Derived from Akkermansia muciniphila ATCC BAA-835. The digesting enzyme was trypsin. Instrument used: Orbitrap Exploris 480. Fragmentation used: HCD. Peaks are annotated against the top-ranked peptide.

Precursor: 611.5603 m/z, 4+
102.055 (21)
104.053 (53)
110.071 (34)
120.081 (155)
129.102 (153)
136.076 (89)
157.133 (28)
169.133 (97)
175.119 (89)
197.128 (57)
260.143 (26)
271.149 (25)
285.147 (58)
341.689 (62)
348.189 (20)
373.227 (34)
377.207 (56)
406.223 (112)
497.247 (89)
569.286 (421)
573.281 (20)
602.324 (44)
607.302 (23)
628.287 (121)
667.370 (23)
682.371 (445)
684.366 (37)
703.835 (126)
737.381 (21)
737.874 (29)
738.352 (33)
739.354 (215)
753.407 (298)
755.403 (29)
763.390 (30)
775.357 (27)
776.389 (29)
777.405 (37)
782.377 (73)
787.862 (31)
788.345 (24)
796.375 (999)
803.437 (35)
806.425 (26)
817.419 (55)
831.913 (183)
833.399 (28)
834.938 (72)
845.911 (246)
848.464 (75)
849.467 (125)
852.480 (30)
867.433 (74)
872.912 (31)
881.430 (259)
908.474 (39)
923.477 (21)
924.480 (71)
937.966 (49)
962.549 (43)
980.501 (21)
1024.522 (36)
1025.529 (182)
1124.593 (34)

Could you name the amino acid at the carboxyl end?
Arginine (R).

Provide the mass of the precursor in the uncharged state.
2442.212 Da = 4 × (m/z − 1.00728).

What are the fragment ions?
175.119 [y(1) +R], 406.223 [y(3) +CK], 569.286 [y(4) +Y], 285.147 [y(4)^2], 682.371 [y(5) +L], 341.689 [y(5)^2], 753.407 [y(6) +A], 377.207 [y(6)^2], 852.480 [y(7) +V], 806.425 [y(14)^2], 834.938 [y(15)^2 +G], 908.474 [y(16)^2 +F], 271.149 [b(2) +RN], 497.247 [b(4) +PE], 628.287 [b(5) +M], 775.357 [b(6) +F], 703.835 [b(12)^2], 739.354 [b(13)^2 +A], 796.375 [b(14)^2 +N], 845.911 [b(15)^2 +V], 881.430 [b(16)^2 +A], 937.966 [b(17)^2 +L], 787.862 [b(14)-NH3^2], 872.912 [b(16)-NH3^2], 607.302 [parent-NH3^4], 102.055 [immonium E], 104.053 [immonium M], 120.081 [immonium F], 136.076 [immonium Y]

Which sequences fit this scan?
RNPEMFGFGRVDANVALYCKR
Confidence: almost certain
Next best: none close

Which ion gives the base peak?
m/z 796.375 is due to b(14)^2, that is, the first 14 residues (RNPEMFGFGRVDAN), charge 2+.

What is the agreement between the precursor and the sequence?
Calculation gives m/z 611.5585, hence an error of +2.9 ppm.